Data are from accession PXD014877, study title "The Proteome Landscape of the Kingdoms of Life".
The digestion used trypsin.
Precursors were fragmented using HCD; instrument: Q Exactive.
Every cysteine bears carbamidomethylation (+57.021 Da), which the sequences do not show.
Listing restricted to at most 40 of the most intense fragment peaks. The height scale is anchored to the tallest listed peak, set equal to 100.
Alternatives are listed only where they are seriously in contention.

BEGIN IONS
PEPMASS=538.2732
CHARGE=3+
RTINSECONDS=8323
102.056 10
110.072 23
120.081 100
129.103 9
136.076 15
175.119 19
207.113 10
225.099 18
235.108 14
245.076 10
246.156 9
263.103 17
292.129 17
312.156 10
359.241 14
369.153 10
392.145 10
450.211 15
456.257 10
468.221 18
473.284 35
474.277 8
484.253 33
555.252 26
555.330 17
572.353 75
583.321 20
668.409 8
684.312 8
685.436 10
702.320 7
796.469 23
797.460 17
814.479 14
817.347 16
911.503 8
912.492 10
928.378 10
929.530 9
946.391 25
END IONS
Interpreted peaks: imm(H) = 110.072, imm(F) = 120.081, y1 = 175.119, internal SF-CO = 207.113, b2 = 225.099, internal SF = 235.108, y2 = 246.156, internal FD = 263.103, y3 = 359.241, b4 = 369.153, b5-H2O = 450.211, b5 = 468.221, y4 = 473.284, b6 = 555.252, y5-NH3 = 555.330, y5 = 572.353, y6-NH3 = 668.409, b7-H2O = 684.312, y6 = 685.436, b7 = 702.320, y7 = 796.469, b8 = 817.347, y8 = 911.503, b9 = 928.378
ID: HSGSVSFDE[Dehydrated]IVNIAR
Probability correct: 55%
Other possibilities: HSGSVSFD[Dehydrated]EIVNIAR, 35%
Measured neutral mass: 1611.798 Da